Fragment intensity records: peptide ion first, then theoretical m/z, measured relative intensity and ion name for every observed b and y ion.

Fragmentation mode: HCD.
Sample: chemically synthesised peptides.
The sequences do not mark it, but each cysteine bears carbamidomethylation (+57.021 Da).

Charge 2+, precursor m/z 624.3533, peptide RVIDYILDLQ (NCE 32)
147.076 53 y(1)
260.160 18 y(2)
375.187 3 y(3)
484.288 15 b(4)
647.351 27 b(5)
760.435 37 b(6)
873.519 16 b(7)
988.546 100 b(8)
1101.630 19 b(9)

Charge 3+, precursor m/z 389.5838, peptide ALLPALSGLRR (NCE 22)
185.128 16 b(2)
298.213 4 b(3)
386.743 3 y(7)^2
435.269 100 y(8)^2
491.811 51 y(9)^2
548.353 4 y(10)^2

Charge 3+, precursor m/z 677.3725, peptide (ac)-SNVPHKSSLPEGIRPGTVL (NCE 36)
132.102 17 y(1)
231.170 4 y(2)
244.093 27 b(2)
343.161 19 b(3)
486.292 10 y(5)
519.801 15 y(10)^2
577.273 5 b(5)
642.393 8 y(6)
705.368 7 b(6)
727.422 5 y(14)^2
755.477 6 y(7)
772.913 2 b(14)^2
792.400 5 b(7)
795.952 5 y(15)^2
812.499 56 y(8)
844.478 9 y(16)^2
900.474 3 b(17)^2
941.541 39 y(9)
992.516 6 b(9)
1038.594 100 y(10)
1151.678 4 y(11)
1238.710 4 y(12)
1325.742 14 y(13)

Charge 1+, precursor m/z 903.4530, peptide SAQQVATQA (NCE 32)
159.076 18 b(2)
218.114 10 y(2)
287.135 45 b(3)
319.161 11 y(3)
390.198 3 y(4)
415.194 100 b(4)
489.267 3 y(5)
514.262 57 b(5)
585.299 16 b(6)
686.347 9 b(7)
814.405 2 b(8)

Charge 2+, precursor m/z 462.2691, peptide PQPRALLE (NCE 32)
148.060 7 y(1)
226.119 24 b(2)
261.145 3 y(2)
275.658 1 b(5)^2
332.200 5 b(6)^2
388.742 1 b(7)^2
550.310 2 b(5)
601.367 2 y(5)
663.394 11 b(6)
698.420 100 y(6)
776.478 4 b(7)
826.478 14 y(7)

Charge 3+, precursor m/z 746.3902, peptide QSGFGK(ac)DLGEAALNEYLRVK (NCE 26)
147.113 3 y(1)
216.098 7 b(2)
246.181 2 y(2)
420.188 2 b(4)
477.209 8 b(5)
517.803 4 y(8)^2
531.249 2 b(10)^2
588.840 4 y(10)^2
678.430 4 y(5)
681.872 28 y(12)^2
738.414 30 y(13)^2
795.928 78 y(14)^2
807.472 7 y(6)
880.981 28 y(15)^2
909.491 100 y(16)^2
921.515 14 y(7)
983.026 11 y(17)^2
1011.536 36 y(18)^2
1034.599 9 y(8)
1055.052 20 y(19)^2
1105.636 4 y(9)
1176.674 4 y(10)

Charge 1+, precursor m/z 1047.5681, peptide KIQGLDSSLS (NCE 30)
370.245 40 b(3)
427.266 10 b(4)
540.350 67 b(5)
655.377 100 b(6)
742.409 35 b(7)
806.389 28 y(8)
829.441 48 b(8)
942.525 79 b(9)

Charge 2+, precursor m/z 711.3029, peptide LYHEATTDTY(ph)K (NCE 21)
147.113 1 y(1)
414.214 17 b(3)
491.190 8 y(3)
543.256 12 b(4)
573.229 100 y(9)^2
606.217 2 y(4)
614.293 8 b(5)
654.761 10 y(10)^2
707.265 4 y(5)
715.341 5 b(6)
808.312 9 y(6)
879.350 17 y(7)
931.416 5 b(8)
1008.392 15 y(8)
1145.451 7 y(9)

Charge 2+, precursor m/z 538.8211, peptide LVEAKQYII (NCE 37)
132.102 58 y(1)
213.160 100 b(2)
245.186 18 y(2)
342.202 24 b(3)
413.239 19 b(4)
541.334 17 b(5)
664.403 11 y(5)
669.393 56 b(6)
735.440 6 y(6)
832.456 55 b(7)
864.483 11 y(7)
945.540 3 b(8)

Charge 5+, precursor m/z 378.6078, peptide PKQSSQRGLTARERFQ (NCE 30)
147.076 23 y(1)
221.126 5 b(4)^2
226.155 28 b(2)
354.214 8 b(3)
368.198 15 y(5)^2
403.717 25 y(6)^2
411.899 35 y(10)^3
435.233 14 b(8)^2
441.246 31 b(4)
454.241 63 y(7)^2
454.585 81 y(11)^3
483.595 100 y(12)^3
491.775 7 b(9)^2
510.783 12 y(8)^2
512.606 84 y(13)^3
539.294 47 y(9)^2
555.292 76 y(14)^3
579.289 11 y(4)